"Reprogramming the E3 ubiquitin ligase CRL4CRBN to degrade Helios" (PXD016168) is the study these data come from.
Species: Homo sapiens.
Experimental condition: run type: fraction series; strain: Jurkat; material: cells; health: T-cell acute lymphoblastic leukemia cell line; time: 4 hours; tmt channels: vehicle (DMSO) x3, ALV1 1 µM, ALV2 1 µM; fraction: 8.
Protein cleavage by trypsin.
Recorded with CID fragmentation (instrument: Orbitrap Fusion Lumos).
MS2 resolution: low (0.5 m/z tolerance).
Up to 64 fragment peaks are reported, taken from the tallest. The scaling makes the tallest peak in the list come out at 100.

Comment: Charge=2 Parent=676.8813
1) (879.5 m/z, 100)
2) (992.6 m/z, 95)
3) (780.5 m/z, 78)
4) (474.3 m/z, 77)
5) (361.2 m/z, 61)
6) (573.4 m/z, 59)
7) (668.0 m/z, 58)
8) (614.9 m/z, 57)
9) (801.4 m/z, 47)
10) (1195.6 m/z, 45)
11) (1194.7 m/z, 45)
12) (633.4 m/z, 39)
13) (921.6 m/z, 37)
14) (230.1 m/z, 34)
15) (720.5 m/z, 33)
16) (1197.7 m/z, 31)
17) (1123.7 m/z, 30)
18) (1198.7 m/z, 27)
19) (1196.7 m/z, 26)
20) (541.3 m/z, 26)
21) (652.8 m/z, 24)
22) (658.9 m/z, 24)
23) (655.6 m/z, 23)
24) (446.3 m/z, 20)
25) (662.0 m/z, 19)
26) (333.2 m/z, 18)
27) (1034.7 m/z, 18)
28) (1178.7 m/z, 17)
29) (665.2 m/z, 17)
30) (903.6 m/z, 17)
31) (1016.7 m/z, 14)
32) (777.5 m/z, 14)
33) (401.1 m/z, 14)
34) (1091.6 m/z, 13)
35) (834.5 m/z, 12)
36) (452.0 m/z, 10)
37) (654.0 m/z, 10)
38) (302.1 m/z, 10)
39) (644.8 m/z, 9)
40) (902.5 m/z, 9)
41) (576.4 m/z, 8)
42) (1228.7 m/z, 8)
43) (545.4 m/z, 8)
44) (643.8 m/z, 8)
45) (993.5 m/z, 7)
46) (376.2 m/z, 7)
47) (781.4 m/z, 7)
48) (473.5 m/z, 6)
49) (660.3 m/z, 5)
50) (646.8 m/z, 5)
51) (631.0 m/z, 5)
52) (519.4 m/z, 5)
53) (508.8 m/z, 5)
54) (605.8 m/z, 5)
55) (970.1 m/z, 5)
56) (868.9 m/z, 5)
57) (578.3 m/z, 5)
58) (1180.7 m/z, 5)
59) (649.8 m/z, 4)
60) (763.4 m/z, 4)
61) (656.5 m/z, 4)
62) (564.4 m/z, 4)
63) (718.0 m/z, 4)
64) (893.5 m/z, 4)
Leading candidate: (+229.16)-MIVFGGSLGSR
Certainty: 0.99
Modified residues: a TMT 6/10/11-plex tag on the N-terminus
Theoretical neutral mass: 1351.7485 Da
Precursor mass error: -0.3 ppm
Explained intensity: 57%
Taxon: Homo sapiens
Labelled peaks:
ion	m/z
y9	879.5
y10	992.6
y8	780.5
b2	474.3
b1	361.2
b3	573.4
p-18^2	668.0
y7	633.4
b7	921.6
b4	720.5
a2	446.3
a1	333.2
b8	1034.7
b10	1178.7
b7-18	903.6
b8-18	1016.7
b5	777.5
b9	1091.6
b6	834.5
y3-17	302.1
y6	576.4
a3	545.4
y10+i	993.5
y8+i	781.4
y5	519.4
y8-17	763.4
a7	893.5